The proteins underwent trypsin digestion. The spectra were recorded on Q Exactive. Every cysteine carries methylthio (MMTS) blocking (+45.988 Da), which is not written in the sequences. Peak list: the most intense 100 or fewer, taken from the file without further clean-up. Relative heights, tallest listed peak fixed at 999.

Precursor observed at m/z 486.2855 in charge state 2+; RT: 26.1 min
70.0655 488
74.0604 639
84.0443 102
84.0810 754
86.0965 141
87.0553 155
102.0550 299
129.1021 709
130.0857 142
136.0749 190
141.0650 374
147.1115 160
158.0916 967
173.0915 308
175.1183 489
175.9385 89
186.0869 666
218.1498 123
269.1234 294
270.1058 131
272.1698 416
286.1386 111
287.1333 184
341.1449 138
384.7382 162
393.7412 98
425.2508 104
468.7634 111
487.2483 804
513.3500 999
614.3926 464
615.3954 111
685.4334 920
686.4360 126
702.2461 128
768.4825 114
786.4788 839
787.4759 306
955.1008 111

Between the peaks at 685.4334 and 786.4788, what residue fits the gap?
The gap comes to 101.0454. The residue that fits is threonine (T), residue mass 101.0477.

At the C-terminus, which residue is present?
Arginine, symbol R.

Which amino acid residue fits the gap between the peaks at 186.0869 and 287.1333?
It works out to 101.0464, which fits threonine (T) (residue mass 101.0477).

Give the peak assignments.
m/z 175.1183: y1 +R
m/z 513.3500: y4 +PIK
m/z 614.3926: y5 +T
m/z 685.4334: y6 +A
m/z 786.4788: y7 +T
m/z 393.7412: y7++
m/z 186.0869: b2 +NA
m/z 287.1333: b3 +T
m/z 384.7382: y7-H2O++
m/z 269.1234: b3-H2O
m/z 270.1058: b3-NH3
m/z 341.1449: b4-NH3
m/z 87.0553: a1
m/z 158.0916: a2
m/z 173.0915: internal AT
m/z 70.0655: Imm-P
m/z 74.0604: Imm-T
m/z 84.0810: Imm-K-NH3
m/z 86.0965: Imm-L/I
m/z 615.3954: y5 isotope
m/z 686.4360: y6 isotope
m/z 787.4759: y7 isotope

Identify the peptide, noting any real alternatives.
{"NATATPIKR": "99%"}

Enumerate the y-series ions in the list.
y1, y4, y5, y6 and y7.

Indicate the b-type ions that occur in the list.
b2 and b3.